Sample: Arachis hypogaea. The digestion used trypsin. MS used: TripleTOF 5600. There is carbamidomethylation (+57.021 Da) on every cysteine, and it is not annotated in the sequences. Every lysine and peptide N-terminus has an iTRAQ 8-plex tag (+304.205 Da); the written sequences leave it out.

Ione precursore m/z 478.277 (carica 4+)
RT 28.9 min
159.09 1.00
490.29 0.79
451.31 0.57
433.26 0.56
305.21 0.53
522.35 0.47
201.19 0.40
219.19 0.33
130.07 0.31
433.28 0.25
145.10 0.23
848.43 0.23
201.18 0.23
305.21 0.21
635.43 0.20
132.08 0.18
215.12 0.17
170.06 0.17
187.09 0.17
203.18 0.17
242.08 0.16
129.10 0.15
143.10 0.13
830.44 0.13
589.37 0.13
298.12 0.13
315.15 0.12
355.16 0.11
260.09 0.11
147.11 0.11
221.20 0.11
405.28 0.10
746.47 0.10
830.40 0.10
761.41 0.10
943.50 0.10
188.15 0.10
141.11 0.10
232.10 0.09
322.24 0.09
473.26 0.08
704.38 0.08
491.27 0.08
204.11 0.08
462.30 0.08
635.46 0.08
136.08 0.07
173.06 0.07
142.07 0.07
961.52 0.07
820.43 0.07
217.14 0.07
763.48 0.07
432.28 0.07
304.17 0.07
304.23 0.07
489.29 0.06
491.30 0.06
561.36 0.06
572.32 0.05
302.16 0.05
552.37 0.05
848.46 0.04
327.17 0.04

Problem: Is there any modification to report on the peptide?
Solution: No, nothing to report.

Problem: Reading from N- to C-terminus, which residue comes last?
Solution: K, lysine.

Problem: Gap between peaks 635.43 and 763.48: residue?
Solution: The gap amounts to 128.05; the matching residue is glutamine (Q) at residue mass 128.06.

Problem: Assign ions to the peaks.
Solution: 451.31 is y1 | 522.35 is y2 | 635.43 is y3 | 763.48 is y4 | 433.26 is b1 | 490.29 is b2 | 589.37 is b3 | 704.38 is b4 | 761.41 is b5 | 848.43 is b6 | 961.52 is b7 | 746.47 is y4-17 | 473.26 is b2-17 | 572.32 is b3-17 | 830.44 is b6-18 | 943.50 is b7-18 | 405.28 is a1 | 462.30 is a2 | 561.36 is a3 | 820.43 is a6 | 260.09 is int(DGS) | 159.09 is imm(W) | 305.21 is tag ion

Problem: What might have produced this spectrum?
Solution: QGVDGSIWQLAK
Conf.: secure, 99%

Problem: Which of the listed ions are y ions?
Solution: y1, y2, y3 and y4.